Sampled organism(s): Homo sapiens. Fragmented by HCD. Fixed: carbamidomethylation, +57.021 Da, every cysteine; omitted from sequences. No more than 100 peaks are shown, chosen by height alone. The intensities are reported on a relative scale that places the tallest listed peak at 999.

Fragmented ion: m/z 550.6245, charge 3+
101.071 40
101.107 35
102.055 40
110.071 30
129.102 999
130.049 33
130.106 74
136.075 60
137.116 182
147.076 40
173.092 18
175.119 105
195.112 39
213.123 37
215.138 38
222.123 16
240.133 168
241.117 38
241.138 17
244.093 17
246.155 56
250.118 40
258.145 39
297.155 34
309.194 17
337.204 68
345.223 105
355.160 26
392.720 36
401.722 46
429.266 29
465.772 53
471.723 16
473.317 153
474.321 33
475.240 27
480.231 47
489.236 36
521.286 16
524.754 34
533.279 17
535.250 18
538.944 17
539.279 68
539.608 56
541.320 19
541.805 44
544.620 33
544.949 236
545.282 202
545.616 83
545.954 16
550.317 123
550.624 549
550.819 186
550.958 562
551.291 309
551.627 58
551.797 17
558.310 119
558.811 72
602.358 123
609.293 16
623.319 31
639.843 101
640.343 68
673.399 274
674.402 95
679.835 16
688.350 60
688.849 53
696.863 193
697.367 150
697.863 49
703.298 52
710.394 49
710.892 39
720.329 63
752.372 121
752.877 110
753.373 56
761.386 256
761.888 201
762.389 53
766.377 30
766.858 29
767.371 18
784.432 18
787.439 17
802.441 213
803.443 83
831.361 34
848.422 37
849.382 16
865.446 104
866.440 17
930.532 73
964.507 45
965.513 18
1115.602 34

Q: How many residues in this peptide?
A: It has 14 residues.

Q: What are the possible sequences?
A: KENYGQKEAEKVAR
ID confidence: 99%

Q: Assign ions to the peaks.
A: 175.119 y1 | 246.155 y2 | 345.223 y3 | 473.317 y4 | 602.358 y5 | 673.399 y6 | 337.204 y6^2 | 802.441 y7 | 401.722 y7^2 | 930.532 y8 | 465.772 y8^2 | 1115.602 y10 | 558.310 y10^2 | 639.843 y11^2 | 696.863 y12^2 | 761.386 y13^2 | 258.145 b2 | 535.250 b4 | 720.329 b6 | 848.422 b7 | 489.236 b8^2 | 524.754 b9^2 | 784.432 y7-H2O | 392.720 y7-H2O^2 | 521.286 y9-NH3^2 | 688.350 y12-NH3^2 | 752.372 y13-H2O^2 | 240.133 b2-H2O | 241.117 b2-NH3 | 355.160 b3-NH3 | 703.298 b6-NH3 | 480.231 b8-H2O^2 | 101.107 a1 | 544.620 precursor-H2O^3 | 544.949 precursor-NH3^3 | 550.624 precursor^3 | 244.093 internal-EN | 101.071 imm Q | 102.055 imm E | 136.075 imm Y | 241.138 b2-H2O 13C | 474.321 y4 13C | 545.282 precursor-NH3^3 13C | 545.616 precursor-NH3^3 13C2 | 545.954 precursor-NH3^3 13C3 | 550.958 precursor^3 13C | 551.291 precursor^3 13C2 | 551.627 precursor^3 13C3 | 558.811 y10^2 13C | 640.343 y11^2 13C | 674.402 y6 13C | 688.849 y12-NH3^2 13C | 697.367 y12^2 13C | 697.863 y12^2 13C2 | 752.877 y13-H2O^2 13C | 753.373 y13-H2O^2 13C2 | 761.888 y13^2 13C | 762.389 y13^2 13C2 | 803.443 y7 13C

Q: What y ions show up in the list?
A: y1, y2, y3, y4, y5, y6, y7, y8, y10, y11, y12 and y13.